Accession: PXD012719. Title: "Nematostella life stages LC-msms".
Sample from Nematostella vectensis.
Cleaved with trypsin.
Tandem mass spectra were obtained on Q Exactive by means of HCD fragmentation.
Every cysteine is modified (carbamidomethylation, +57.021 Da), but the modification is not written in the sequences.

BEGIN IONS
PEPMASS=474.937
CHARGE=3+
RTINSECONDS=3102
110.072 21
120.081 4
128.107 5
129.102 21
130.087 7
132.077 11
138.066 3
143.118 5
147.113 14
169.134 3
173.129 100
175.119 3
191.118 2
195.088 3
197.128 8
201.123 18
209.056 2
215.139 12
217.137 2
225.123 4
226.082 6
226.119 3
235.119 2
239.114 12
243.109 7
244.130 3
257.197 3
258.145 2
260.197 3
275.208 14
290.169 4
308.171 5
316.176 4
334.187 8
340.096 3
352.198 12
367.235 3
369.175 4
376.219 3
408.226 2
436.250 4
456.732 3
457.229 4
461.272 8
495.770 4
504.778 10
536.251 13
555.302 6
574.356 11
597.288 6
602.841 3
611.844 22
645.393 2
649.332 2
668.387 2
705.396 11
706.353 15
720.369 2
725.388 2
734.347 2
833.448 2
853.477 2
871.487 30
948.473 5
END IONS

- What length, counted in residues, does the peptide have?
  Peptide length = 13 residues.

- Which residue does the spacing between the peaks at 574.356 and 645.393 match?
  For a gap of 71.037, the match is alanine (A), with residue mass 71.037.

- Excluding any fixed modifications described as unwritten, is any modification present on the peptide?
  No modification to report.

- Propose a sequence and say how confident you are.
  SLLTHPEAAIDKK (prob. 98%)

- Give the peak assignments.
  110.072 imm H; 129.102 y1-H2O; 130.087 y1-NH3; 147.113 y1; 173.129 a2; 197.128 internal LT-H2O; 201.123 b2; 215.139 internal LT; 235.119 internal HP; 239.114 internal TH; 244.130 internal DK; 257.197 y2-H2O; 275.208 y2; 334.187 internal LTH-H2O; 352.198 internal LTH; 369.175 internal PEAA; 436.250 y8²⁺; 495.770 y9-H2O²⁺; 504.778 y9²⁺; 555.302 y10²⁺; 574.356 y5; 597.288 internal PEAAID; 602.841 y11-H2O²⁺; 611.844 y11²⁺; 645.393 y6; 668.387 y12²⁺; 853.477 y8-H2O; 871.487 y8

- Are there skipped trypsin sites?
  Uncut after K12; total 1.

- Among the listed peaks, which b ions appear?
  b2.

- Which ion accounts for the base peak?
  That peak, m/z 173.129, is a2: the first 2 residues (SL), charge 1+, minus CO.